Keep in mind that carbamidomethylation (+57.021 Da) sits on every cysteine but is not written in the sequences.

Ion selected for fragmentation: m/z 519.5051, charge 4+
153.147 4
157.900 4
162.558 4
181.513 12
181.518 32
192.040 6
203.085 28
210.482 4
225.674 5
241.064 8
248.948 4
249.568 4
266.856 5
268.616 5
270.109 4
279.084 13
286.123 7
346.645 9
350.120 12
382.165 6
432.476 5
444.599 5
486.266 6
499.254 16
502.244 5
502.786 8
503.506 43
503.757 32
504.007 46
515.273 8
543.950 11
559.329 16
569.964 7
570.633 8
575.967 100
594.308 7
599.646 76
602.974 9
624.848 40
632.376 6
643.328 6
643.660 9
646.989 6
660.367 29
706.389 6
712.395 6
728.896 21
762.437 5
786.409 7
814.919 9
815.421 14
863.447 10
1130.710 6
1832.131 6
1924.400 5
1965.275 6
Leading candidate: MM(+15.99)APGDHAMLAARPITGYR
P(correct): 60%
Runners-up: M(+15.99)MAPGDHAMLAARPITGYR, 40%
Localization is not certain.
From protein: Uncharacterized protein (CHLRE_03g161550v5, A8IFZ1)
Neutral mass: 2073.991 Da
Ions assigned for the leading candidate: {"203.085": "internal-AM", "270.109": "internal-PGD", "279.084": "b2", "286.123": "b3-CH4SO", "350.120": "b3", "486.266": "y13+++", "502.786": "y9++", "503.506": "precursor-CH4SO++++", "503.757": "precursor-CH4SO++++ isotope", "504.007": "precursor-CH4SO++++ 2nd isotope", "559.329": "y10++", "575.967": "y16+++", "599.646": "y17+++", "624.848": "y11++", "660.367": "y12++", "706.389": "y6", "728.896": "y13++", "786.409": "y14++", "814.919": "y15++", "815.421": "y15++ isotope", "863.447": "y16++"}

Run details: Sample from Chlamydomonas reinhardtii. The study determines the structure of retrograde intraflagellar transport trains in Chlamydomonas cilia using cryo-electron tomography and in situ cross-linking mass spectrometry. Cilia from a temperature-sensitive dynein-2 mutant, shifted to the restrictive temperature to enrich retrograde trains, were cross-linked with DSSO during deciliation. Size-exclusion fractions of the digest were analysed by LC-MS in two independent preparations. Sample details: strain: CC-4422 (dhc1b-3, mt+); genotype: dhc1b-3 temperature-sensitive dynein-2 heavy chain mutant; material: cilia; treatment: 34 °C for 10 hours, in situ DSSO cross-linking; medium: Tris-acetate-phosphate (TAP); extract: DSSO cross-linked peptides, size exclusion chromatography fraction; fraction: SEC C4. Peptides were generated by digestion with trypsin. The instrument used was Orbitrap Eclipse.